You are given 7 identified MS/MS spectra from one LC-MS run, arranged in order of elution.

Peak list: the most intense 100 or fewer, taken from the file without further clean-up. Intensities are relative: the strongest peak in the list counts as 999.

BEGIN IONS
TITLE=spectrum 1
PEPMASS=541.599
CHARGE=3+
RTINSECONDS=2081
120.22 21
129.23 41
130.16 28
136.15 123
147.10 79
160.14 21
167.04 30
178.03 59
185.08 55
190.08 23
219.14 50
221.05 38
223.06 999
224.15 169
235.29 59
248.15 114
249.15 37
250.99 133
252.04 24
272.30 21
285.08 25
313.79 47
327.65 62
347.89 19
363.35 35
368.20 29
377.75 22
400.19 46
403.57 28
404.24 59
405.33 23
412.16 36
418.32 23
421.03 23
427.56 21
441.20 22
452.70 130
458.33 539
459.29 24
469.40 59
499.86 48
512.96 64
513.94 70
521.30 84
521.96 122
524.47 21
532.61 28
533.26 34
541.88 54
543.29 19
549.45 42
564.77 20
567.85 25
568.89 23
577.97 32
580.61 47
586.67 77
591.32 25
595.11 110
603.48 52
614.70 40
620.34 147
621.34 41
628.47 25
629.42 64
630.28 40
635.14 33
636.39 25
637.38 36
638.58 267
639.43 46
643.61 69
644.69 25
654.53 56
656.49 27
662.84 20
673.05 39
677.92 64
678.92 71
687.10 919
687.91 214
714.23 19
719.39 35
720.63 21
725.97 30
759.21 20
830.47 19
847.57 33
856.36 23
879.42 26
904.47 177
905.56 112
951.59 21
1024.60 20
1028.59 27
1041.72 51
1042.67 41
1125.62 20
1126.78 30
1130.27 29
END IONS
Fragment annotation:
136.15: imm. Y
147.10: y1
223.06: a2
248.15: y2
250.99: b2
404.24: y4
452.70: b8 2+ or y9 2+
458.33: y13 3+
521.30: y10 2+
533.26: y5
595.11: y11 2+
620.34: y6
621.34: y6 isotope
638.58: y12 2+ or b12 2+
687.10: y13 2+
904.47: y9 or b8
First choice: SYPSFHGQVSEGVTK
How sure: 99%
Residues whose order the peaks leave open: S1-Y2, P3-S4, H6-V9, G12-V13

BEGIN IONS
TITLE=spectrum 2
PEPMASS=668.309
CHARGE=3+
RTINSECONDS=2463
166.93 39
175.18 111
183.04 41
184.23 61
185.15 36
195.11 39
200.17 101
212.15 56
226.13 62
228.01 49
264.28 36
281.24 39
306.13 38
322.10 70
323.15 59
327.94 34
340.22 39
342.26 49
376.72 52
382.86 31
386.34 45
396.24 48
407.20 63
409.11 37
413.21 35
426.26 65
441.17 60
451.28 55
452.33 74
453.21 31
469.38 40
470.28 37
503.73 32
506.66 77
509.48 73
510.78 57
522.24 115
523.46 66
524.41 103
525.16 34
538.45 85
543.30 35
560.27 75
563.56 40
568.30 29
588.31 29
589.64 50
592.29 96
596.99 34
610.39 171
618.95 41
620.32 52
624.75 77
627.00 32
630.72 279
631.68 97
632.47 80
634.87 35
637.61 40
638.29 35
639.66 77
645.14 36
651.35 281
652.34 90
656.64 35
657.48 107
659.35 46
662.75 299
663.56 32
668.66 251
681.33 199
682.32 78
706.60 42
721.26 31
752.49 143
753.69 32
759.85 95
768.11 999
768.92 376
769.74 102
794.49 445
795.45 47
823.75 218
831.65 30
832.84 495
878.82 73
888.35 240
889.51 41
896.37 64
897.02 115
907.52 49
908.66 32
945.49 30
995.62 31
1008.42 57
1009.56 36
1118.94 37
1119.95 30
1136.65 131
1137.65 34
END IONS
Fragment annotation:
175.18: y1
212.15: b2
340.22: b3
469.38: b4
522.24: y4
630.72: y16 3+
651.35: y5
652.34: y5 isotope
662.75: precursor-H2O 3+
752.49: y6
753.69: y6 isotope
768.11: y13 2+
832.84: y14 2+
First choice: NPQEPGRDEEVTEAFER
How sure: 99%
Residues whose order the peaks leave open: P5-V11, A14-E16

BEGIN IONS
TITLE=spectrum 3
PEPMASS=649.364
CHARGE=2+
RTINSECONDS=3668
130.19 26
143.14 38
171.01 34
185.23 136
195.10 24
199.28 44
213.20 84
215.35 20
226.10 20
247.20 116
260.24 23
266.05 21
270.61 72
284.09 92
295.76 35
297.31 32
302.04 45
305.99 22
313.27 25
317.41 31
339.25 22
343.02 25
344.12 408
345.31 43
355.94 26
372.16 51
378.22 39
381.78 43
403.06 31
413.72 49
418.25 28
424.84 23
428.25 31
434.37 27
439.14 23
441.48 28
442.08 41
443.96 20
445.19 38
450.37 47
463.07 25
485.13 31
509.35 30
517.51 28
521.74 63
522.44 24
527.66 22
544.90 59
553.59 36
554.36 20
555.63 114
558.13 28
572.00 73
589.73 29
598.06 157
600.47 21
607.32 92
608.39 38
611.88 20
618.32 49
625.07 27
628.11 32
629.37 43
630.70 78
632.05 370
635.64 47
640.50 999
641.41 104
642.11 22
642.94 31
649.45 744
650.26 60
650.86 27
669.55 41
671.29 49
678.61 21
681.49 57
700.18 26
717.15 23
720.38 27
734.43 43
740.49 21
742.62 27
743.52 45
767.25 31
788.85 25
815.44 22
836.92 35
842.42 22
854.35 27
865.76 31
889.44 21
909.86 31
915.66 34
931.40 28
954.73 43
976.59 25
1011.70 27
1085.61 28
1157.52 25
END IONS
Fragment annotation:
185.23: a2
195.10: b2-H2O
213.20: b2
247.20: y2
284.09: b3
344.12: y3
445.19: y4
640.50: precursor-H2O 2+
740.49: b8
1085.61: y11
First choice: LVAVGKDGLTPPM
How sure: 95%
Residues whose order the peaks leave open: L1-V2, V4-G8, P12-M13

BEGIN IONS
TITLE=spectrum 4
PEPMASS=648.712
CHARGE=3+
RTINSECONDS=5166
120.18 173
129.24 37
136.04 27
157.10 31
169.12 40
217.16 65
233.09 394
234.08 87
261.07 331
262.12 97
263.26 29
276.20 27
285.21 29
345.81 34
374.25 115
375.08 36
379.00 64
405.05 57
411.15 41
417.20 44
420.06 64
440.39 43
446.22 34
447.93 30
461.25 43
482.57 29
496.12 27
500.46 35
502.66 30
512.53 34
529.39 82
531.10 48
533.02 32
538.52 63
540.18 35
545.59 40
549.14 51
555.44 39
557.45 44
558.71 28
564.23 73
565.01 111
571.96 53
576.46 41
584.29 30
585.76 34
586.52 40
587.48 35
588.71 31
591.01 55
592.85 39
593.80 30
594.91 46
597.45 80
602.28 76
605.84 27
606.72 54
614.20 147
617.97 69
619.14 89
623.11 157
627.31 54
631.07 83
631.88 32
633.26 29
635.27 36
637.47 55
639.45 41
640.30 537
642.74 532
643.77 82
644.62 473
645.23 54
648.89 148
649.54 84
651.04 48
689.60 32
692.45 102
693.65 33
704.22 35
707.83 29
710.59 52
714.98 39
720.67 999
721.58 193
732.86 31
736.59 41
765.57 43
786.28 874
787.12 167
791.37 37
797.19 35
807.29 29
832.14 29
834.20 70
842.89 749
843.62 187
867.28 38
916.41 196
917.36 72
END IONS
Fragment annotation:
120.18: imm. F
233.09: a2
261.07: b2
374.25: b3
375.08: b3 isotope
614.20: y12 2+
720.67: y15 2+
786.28: y16 2+
842.89: y17 2+
916.41: y18 2+
First choice: IFIMGVGVAGLQAIATARR
How sure: 90%
Residues whose order the peaks leave open: G5-G7, V8-R19

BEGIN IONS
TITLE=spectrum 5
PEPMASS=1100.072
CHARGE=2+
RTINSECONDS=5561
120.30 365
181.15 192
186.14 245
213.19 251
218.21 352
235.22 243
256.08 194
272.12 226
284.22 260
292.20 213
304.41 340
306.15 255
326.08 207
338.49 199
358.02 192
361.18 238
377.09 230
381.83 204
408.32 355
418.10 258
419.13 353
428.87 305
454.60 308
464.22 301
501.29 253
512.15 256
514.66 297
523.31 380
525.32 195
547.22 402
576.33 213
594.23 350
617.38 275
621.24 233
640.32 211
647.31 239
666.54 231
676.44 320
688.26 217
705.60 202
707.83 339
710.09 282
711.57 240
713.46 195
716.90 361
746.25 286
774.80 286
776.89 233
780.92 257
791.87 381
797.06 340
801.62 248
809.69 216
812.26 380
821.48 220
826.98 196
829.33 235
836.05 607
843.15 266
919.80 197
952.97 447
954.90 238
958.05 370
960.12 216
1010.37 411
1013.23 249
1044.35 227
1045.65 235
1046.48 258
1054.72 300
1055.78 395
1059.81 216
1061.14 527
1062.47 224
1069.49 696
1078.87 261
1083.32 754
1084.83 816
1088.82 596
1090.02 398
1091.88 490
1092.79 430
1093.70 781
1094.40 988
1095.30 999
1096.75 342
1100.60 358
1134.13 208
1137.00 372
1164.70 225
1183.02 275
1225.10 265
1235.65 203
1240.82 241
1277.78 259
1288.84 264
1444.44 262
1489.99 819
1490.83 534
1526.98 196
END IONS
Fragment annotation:
120.30: imm. F
218.21: y2
235.22: b2
292.20: b3
547.22: y11 2+
576.33: y6
621.24: b6-H2O
710.09: b7
780.92: y16 2+
1091.88: precursor-NH3 2+
1093.70: y11
1164.70: y12
1277.78: y13
1489.99: y15
1490.83: y15 isotope
First choice: YAGEFAAPDLAYGVVVSSAIAK
How sure: 90%
Residues whose order the peaks leave open: Y1-A2, E4-A6, P8-D9, Y12-V16, S17-I20, A21-K22

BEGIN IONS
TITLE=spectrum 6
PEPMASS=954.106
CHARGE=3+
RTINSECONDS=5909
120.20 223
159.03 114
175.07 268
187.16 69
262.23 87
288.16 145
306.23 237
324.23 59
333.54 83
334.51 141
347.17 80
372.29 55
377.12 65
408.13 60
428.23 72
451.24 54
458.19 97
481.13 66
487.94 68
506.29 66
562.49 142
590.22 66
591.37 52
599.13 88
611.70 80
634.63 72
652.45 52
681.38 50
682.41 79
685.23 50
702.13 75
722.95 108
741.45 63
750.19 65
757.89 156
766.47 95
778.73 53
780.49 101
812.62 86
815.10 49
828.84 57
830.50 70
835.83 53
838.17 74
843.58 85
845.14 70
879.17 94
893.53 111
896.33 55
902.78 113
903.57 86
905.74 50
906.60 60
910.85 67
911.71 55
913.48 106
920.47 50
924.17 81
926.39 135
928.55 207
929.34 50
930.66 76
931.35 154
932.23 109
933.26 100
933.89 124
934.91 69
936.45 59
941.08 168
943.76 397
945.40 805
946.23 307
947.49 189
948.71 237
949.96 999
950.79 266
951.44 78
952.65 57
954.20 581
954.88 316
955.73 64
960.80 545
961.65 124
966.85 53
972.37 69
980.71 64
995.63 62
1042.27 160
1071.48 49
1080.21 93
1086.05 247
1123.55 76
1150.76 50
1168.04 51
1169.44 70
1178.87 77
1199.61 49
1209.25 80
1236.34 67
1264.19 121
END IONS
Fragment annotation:
159.03: imm. W
175.07: y1
288.16: y2
306.23: a2
506.29: b4
722.95: y11 2+
766.47: y12 2+
830.50: y13 2+
893.53: y7
960.80: y15 2+
1042.27: y16 2+
1264.19: y21 2+
First choice: FWGDNASYPYQSHDLWFLTEDIR
How sure: 99%
Residues whose order the peaks leave open: F1-W2, G3-D4, N5-S7, P9-Y10, H13-W16, F17-D21

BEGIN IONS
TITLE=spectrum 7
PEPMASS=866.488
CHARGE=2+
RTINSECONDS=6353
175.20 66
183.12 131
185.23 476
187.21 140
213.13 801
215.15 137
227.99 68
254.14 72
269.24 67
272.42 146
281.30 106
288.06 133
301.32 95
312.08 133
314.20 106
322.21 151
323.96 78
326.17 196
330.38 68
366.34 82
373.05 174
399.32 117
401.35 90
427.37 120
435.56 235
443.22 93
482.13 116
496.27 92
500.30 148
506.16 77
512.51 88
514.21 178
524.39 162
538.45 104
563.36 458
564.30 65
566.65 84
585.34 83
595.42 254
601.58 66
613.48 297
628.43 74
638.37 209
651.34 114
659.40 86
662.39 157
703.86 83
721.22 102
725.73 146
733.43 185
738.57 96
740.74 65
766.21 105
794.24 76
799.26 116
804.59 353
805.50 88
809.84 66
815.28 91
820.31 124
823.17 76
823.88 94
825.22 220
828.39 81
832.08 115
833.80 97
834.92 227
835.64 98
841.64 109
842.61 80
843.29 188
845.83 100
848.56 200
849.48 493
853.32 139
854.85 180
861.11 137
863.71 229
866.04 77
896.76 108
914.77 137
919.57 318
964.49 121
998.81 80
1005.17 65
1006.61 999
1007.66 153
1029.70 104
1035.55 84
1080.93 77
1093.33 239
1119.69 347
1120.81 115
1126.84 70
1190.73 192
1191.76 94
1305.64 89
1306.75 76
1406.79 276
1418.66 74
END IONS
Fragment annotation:
175.20: y1
185.23: a2
213.13: b2
322.21: y2
326.17: b3
399.32: a4
427.37: b4
524.39: b5-H2O
563.36: y4
564.30: y4 isotope
585.34: a6
595.42: b6-H2O
613.48: b6
662.39: y5
733.43: y6
804.59: y7
805.50: y7 isotope
919.57: y8
1006.61: y9
1007.66: y9 isotope
1119.69: y10
1120.81: y10 isotope
1190.73: y11
1191.76: y11 isotope
1305.64: y12
1306.75: y12 isotope
1406.79: y13
First choice: VLITDALSDAAVQIFR
How sure: 99%
Residues whose order the peaks leave open: V1-L2, Q13-I14

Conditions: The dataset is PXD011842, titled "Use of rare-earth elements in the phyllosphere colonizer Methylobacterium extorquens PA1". Taxon: Methylorubrum extorquens PA1. Sample conditions: strain: PA1; material: bacterial cells; setting: in planta (Arabidopsis thaliana phyllosphere). The proteins had been digested by trypsin. Instrument used: Orbitrap Fusion. Fragmentation used: HCD. Fragments were measured at unit resolution, so match them within 0.5 m/z.